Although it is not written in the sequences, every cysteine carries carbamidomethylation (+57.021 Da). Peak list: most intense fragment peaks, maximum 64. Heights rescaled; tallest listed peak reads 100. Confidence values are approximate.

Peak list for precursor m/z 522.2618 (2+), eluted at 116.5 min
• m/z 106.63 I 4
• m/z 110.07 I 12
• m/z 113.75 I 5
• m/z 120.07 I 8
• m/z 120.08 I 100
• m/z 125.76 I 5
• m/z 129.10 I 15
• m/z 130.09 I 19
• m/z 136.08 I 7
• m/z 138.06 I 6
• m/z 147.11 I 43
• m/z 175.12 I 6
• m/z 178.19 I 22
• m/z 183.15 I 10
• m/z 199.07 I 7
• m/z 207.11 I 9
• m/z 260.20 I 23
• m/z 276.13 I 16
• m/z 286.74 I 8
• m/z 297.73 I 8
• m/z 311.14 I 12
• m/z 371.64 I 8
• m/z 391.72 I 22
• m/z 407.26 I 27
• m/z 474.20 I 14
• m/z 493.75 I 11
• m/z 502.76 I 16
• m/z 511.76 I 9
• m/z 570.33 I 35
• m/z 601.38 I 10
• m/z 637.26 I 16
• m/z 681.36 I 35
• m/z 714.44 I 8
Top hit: (-17.03)-QSFQYFLK [high]
Modifications: cyclisation to pyroglutamate on the N-terminus | Monoisotopic mass: 1042.5124 Da | Error: -3.2 ppm | Matched intensity: 66% | Bond coverage: 5 of 7 | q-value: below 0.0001 | Order taken from the database: Q1-S2, F3-Q4
Interpreted peaks:
• m/z 106.63 I 4 <unknown>
• m/z 110.07 I 12 <unknown>
• m/z 113.75 I 5 <unknown>
• m/z 120.07 I 8 <unknown>
• m/z 120.08 I 100 <immonium F>
• m/z 125.76 I 5 <unknown>
• m/z 129.10 I 15 <y1-H2O>
• m/z 130.09 I 19 <y1-NH3>
• m/z 136.08 I 7 <immonium Y>
• m/z 138.06 I 6 <unknown>
• m/z 147.11 I 43 <y1>
• m/z 175.12 I 6 <unknown>
• m/z 178.19 I 22 <unknown>
• m/z 183.15 I 10 <unknown>
• m/z 199.07 I 7 <b2>
• m/z 207.11 I 9 <unknown>
• m/z 260.20 I 23 <y2>
• m/z 276.13 I 16 <FQ internal>
• m/z 286.74 I 8 <unknown>
• m/z 297.73 I 8 <unknown>
• m/z 311.14 I 12 <YF internal>
• m/z 371.64 I 8 <unknown>
• m/z 391.72 I 22 <unknown>
• m/z 407.26 I 27 <y3>
• m/z 474.20 I 14 <b4>
• m/z 493.75 I 11 <unknown>
• m/z 502.76 I 16 <unknown>
• m/z 511.76 I 9 <unknown>
• m/z 570.33 I 35 <y4>
• m/z 601.38 I 10 <unknown>
• m/z 637.26 I 16 <b5>
• m/z 681.36 I 35 <y5-NH3>
• m/z 714.44 I 8 <unknown>

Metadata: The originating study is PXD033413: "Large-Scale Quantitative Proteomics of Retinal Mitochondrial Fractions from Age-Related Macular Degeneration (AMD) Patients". Taxonomy: Homo sapiens. Proteolytic enzyme: trypsin. MS used: Orbitrap Fusion Lumos.